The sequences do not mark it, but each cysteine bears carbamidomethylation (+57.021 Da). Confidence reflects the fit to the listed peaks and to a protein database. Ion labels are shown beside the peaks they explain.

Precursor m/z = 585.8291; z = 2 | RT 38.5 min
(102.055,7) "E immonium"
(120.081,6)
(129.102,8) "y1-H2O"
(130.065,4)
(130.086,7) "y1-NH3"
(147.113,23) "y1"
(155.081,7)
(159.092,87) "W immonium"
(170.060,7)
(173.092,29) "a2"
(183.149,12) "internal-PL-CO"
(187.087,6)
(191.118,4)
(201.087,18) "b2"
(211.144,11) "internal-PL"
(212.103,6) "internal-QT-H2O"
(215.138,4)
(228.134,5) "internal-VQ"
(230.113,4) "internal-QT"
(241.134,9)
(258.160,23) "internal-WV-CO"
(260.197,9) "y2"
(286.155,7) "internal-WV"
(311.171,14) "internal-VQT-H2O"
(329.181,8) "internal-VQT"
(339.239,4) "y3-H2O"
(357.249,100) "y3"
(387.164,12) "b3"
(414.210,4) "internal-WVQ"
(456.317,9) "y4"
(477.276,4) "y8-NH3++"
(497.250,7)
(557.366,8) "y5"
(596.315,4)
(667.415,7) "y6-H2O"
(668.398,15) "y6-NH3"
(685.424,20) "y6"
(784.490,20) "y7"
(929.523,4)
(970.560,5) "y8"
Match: AEWVQTVPLK
Probability: 0.99
PTMs: none
Elemental formula: C55H87N13O15
Calculated mass: 1169.6445 Da
Error: -0.7 ppm
Bond coverage: 8 of 9
Precursor neutral mass: 1169.644 Da
Residues whose order the peaks leave open: A1-E2

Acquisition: Fragmentation: HCD. These are synthetic peptides, not a digest.